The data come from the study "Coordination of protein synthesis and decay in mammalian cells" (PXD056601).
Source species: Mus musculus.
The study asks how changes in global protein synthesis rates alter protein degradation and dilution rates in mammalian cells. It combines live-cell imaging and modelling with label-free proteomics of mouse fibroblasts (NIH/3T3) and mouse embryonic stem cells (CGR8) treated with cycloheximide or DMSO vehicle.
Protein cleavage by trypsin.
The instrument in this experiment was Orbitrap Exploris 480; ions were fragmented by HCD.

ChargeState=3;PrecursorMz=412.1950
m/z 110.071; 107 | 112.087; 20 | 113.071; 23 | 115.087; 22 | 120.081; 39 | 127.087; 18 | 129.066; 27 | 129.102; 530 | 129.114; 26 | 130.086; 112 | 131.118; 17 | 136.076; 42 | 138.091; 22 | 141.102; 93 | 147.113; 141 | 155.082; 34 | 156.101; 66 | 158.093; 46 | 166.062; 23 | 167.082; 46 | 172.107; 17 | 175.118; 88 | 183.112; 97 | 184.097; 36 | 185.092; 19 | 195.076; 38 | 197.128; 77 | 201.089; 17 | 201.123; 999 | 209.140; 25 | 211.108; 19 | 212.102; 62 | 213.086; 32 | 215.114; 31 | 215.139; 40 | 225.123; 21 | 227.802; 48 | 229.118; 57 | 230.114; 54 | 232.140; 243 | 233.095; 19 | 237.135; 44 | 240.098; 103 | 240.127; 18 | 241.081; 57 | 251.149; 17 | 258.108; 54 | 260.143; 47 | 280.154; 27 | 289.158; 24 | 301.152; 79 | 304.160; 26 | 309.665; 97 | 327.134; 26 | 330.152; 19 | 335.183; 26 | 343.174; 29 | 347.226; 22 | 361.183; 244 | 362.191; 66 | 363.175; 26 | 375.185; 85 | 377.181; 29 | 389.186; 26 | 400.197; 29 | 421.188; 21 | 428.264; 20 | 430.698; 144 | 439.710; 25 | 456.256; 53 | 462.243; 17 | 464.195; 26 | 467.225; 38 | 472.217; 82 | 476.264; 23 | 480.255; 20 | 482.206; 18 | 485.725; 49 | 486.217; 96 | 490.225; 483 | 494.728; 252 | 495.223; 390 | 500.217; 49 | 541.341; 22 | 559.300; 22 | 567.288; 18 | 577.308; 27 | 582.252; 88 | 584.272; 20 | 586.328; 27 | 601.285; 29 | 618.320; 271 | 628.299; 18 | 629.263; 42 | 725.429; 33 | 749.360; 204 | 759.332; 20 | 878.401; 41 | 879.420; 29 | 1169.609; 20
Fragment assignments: y1 +R 175.118, y2 +G 232.140, y3 +E 361.183, y4 +E 490.225, y5 +K 618.320, y5^2+ 309.665, y6 +M 749.360, y6^2+ 375.185, y7 +E 878.401, y7^2+ 439.710, b2 +DL 229.118, b4 +QE 486.217, y1-NH3 158.093, y2-NH3 215.114, y3-H2O 343.174, y4-H2O 472.217, y5-NH3^2+ 301.152, y7-H2O^2+ 430.698, y8-H2O^2+ 494.728, y8-NH3^2+ 495.223, b2-H2O 211.108, a2 201.123, internal QE-CO 230.114, internal QE-H2O 240.098, internal QE 258.108, internal MK 260.143, internal EMK 389.186, imm. R-NH3 112.087, imm. R 129.114
Proposed sequence: DLQEMKEEGR, confident
Modified residues: none; Elemental formula: C49H83N15O20S; Calculated monoisotopic mass: 1233.5660 Da; Share of listed intensity explained: 58%; Observed mass: 1233.563 Da; Order not fixed by the main ion series: D1-L2